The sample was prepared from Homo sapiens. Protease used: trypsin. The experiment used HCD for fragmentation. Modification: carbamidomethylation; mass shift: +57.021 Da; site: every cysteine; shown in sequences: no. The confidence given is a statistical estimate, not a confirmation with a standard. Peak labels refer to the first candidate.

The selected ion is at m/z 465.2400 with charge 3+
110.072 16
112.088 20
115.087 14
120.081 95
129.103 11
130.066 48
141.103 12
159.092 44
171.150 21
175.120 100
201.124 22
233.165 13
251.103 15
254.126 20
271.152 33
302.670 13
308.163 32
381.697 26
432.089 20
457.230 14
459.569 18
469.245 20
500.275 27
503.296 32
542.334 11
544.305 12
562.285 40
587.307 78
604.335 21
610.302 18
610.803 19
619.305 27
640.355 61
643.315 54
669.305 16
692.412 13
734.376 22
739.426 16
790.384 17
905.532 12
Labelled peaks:
m/z 175.12: y1
m/z 604.34: y4
m/z 302.67: y4(2+)
m/z 469.25: y6(2+)
m/z 562.29: y7(2+)
m/z 271.15: b3
m/z 457.23: b4
m/z 643.32: b5
m/z 790.38: b6
m/z 610.30: b9(2+)
m/z 500.28: y3-NH3
m/z 587.31: y4-NH3
m/z 734.38: y5-NH3
m/z 254.13: b3-NH3
m/z 459.57: parent-NH3(3+)
m/z 112.09: immonium R-NH3
m/z 120.08: immonium F
m/z 159.09: immonium W
m/z 610.80: b9(2+) M+1
Match: GGRWWFSWRR
Confidence: firm
Modified residues: none | Theoretical neutral mass: 1392.6952 Da | Precursor error: +2.1 ppm | Matched intensity: 60% | Bond coverage: 5 of 9